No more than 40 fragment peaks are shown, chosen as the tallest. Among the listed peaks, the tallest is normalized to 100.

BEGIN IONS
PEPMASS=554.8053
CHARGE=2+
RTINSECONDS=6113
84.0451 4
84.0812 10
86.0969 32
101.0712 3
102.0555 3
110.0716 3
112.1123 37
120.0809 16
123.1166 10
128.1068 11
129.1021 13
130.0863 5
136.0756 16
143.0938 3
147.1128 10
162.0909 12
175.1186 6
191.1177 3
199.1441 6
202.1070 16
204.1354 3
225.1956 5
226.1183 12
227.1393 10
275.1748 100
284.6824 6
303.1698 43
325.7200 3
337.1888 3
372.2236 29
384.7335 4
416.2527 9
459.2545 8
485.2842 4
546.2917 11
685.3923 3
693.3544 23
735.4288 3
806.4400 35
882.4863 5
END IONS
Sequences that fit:
#1 [Delta:H(2)C(2)]-YLLFSSPQK - 85%
PTMs: an acetaldehyde adduct on the N-terminus | Matched intensity: 73% | Bond coverage: 7 of 8 | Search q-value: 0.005 | Species: Mus musculus | Precursor neutral mass: 1107.596 Da | Order not shown by the fragments: Y1-L2
What each peak is:
immonium Q-NH3	84.0451
immonium K-NH3	84.0812
immonium L/I	86.0969
immonium Q	101.0712
immonium F	120.0809
y1-H2O	129.1021
y1-NH3	130.0863
immonium Y	136.0756
y1	147.1128
a1	162.0909
int(PQ)	226.1183
y2	275.1748
b2	303.1698
y3	372.2236
b3	416.2527
y4	459.2545
y5	546.2917
y6	693.3544
y7	806.4400

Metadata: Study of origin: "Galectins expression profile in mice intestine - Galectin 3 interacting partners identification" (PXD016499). Material from Mus musculus was analysed. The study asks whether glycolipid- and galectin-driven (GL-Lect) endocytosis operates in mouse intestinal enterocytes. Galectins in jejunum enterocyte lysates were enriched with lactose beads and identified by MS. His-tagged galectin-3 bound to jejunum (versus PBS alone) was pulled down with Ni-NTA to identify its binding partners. The sample: strain: C57BL/6; material: jejunum enterocytes. The peptides result from digestion with trypsin. Frag. method: HCD.